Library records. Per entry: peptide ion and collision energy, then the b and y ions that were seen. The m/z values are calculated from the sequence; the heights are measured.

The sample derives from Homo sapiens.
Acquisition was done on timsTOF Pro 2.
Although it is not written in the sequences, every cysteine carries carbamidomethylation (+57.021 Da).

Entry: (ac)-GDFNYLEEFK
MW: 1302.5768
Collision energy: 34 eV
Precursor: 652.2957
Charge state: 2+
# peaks
423.224;0.600 <y3>
476.178;0.354 <b4>
552.266;1.000 <y4>
639.241;0.446 <b5>
665.350;0.464 <y5>
828.414;0.091 <y6>
942.457;0.100 <y7>
1089.525;0.091 <y8>
$$$$

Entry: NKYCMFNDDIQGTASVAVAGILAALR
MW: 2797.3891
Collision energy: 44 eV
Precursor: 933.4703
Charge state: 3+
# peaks
243.145;0.352 <b2>
359.240;0.162 <y3>
430.277;0.338 <y4>
537.213;0.479 <b8(2+)>
543.361;0.366 <y5>
566.239;0.070 <b4>
594.726;0.324 <b9(2+)>
656.445;0.472 <y6>
697.280;0.246 <b5>
713.467;1.000 <y7>
715.297;0.204 <b11(2+)>
743.808;0.528 <b12(2+)>
784.504;0.352 <y8>
829.851;0.148 <b14(2+)>
844.348;0.190 <b6>
873.367;0.070 <b15(2+)>
883.572;0.683 <y9>
954.609;0.810 <y10>
958.391;0.268 <b7>
958.419;0.169 <b17(2+)>
1051.566;0.401 <y21(2+)>
1053.678;0.359 <y11>
1073.418;0.155 <b8>
1140.710;0.070 <y12>
1188.445;0.070 <b9>
1211.747;0.218 <y13>
1301.529;0.373 <b10>
1369.816;0.190 <y15>
1587.657;0.331 <b13>
$$$$

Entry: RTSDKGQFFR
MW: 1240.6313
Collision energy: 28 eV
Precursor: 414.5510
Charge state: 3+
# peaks
175.119;0.472 <y1>
322.187;0.522 <y2>
323.169;0.182 <b6(2+)>
345.188;0.239 <b3>
460.215;1.000 <b4>
469.256;0.812 <y3>
588.310;0.333 <b5>
597.314;0.428 <y4>
645.331;0.063 <b6>
654.336;0.233 <y5>
782.431;0.164 <y6>
$$$$

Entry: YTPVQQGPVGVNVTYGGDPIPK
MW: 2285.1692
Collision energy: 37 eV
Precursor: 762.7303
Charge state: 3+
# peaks
244.166;0.968 <y2>
265.118;0.161 <b2>
362.171;0.484 <b3>
423.721;0.774 <y8(2+)>
454.302;1.000 <y4>
461.239;0.919 <b4>
569.329;0.403 <y5>
580.801;0.774 <y11(2+)>
589.298;0.194 <b5>
626.351;0.919 <y6>
683.372;0.968 <y7>
708.380;0.968 <y14(2+)>
717.357;0.436 <b6>
774.378;0.177 <b7>
785.417;0.742 <y16(2+)>
846.436;0.887 <y8>
849.446;0.500 <y17(2+)>
947.483;1.000 <y9>
970.499;0.887 <b9>
1011.536;0.194 <y20(2+)>
1027.521;0.419 <b10>
1046.552;0.661 <y10>
1126.589;0.161 <b11>
1160.595;0.177 <y11>
1240.632;0.194 <b12>
1339.700;0.403 <b13>
1440.748;0.387 <b14>
$$$$

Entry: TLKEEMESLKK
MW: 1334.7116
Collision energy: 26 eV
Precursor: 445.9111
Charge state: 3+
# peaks
275.208;1.000 <y2>
388.292;0.223 <y3>
472.277;0.350 <b4>
475.324;0.369 <y4>
497.250;0.456 <y8(2+)>
561.297;0.708 <y9(2+)>
601.319;0.476 <b5>
604.366;0.699 <y5>
732.360;0.592 <b6>
735.407;0.592 <y6>
864.450;0.233 <y7>
993.492;0.233 <y8>
$$$$

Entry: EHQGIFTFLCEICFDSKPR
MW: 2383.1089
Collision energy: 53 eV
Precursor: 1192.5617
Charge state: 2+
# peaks
395.167;1.000 <b3>
452.189;0.912 <b4>
487.299;0.824 <y4>
565.273;0.868 <b5>
909.425;0.956 <y7>
960.457;0.162 <b8>
1022.509;0.147 <y8>
1073.542;0.338 <b9>
1311.582;0.618 <y10>
1362.615;0.456 <b11>
$$$$

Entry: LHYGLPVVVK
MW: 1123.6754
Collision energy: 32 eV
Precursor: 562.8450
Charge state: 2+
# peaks
246.181;0.194 <y2>
251.150;0.194 <b2>
345.250;0.202 <y3>
414.214;0.364 <b3>
471.235;0.520 <b4>
541.371;1.000 <y5>
584.319;0.542 <b5>
654.455;0.473 <y6>
681.372;0.202 <b6>
711.476;0.814 <y7>
780.440;0.411 <b7>
874.540;0.326 <y8>
879.509;0.271 <b8>
1011.599;0.078 <y9>
$$$$

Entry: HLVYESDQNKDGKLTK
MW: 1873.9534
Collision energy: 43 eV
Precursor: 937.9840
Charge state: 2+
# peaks
251.150;1.000 <b2>
350.219;0.606 <b3>
361.245;0.727 <y3>
513.282;0.803 <b4>
546.361;0.348 <y5>
642.325;0.758 <b5>
661.388;0.409 <y6>
729.357;0.803 <b6>
844.384;0.697 <b7>
903.526;0.742 <y8>
1086.485;0.303 <b9>
1146.611;0.788 <y10>
1233.643;0.576 <y11>
1329.607;0.712 <b11>
1362.686;0.318 <y12>
1514.723;0.485 <b13>
1525.749;0.394 <y13>
1624.818;0.379 <y14>
$$$$

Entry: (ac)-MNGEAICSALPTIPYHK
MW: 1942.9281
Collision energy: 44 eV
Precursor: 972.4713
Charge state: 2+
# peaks
345.123;0.619 <b3>
474.165;0.667 <b4>
544.288;0.705 <y4>
545.202;1.000 <b5>
657.372;0.229 <y5>
658.286;0.562 <b6>
818.317;0.229 <b7>
855.472;0.248 <y7>
905.349;0.105 <b8>
1039.594;0.114 <y9>
1089.470;0.286 <b10>
1126.625;0.248 <y10>
1286.656;0.114 <y11>
1399.740;0.448 <y12>
$$$$

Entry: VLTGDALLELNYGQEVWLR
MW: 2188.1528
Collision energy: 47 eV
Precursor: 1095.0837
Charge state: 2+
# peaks
288.203;0.337 <y2>
371.229;1.000 <b4>
474.282;0.349 <y3>
486.256;0.157 <b5>
557.293;0.590 <b6>
573.351;0.289 <y4>
670.377;0.530 <b7>
783.461;0.795 <b8>
830.452;0.988 <y6>
887.473;0.374 <y7>
912.504;0.120 <b9>
1025.588;0.325 <b10>
1050.537;0.422 <y8>
1139.631;0.133 <b11>
1164.580;0.120 <y9>
1277.664;0.265 <y10>
1302.694;0.265 <b12>
1406.706;0.169 <y11>
1519.790;0.133 <y12>
1632.874;0.446 <y13>
$$$$

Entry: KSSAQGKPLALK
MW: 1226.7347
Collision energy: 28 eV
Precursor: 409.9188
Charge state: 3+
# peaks
260.197;1.000 <y2>
331.234;0.896 <y3>
374.203;0.688 <b4>
444.318;0.299 <y4>
541.371;0.727 <y5>
687.378;0.792 <b7>
726.487;0.559 <y7>
$$$$

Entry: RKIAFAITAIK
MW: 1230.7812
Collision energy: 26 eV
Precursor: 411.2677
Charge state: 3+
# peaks
260.197;0.129 <y2>
285.203;0.941 <b2>
331.234;0.577 <y3>
398.287;0.859 <b3>
432.282;1.000 <y4>
469.325;0.459 <b4>
545.366;0.118 <y5>
616.393;0.977 <b5>
616.403;0.600 <y6>
687.430;0.577 <b6>
800.514;0.435 <b7>
$$$$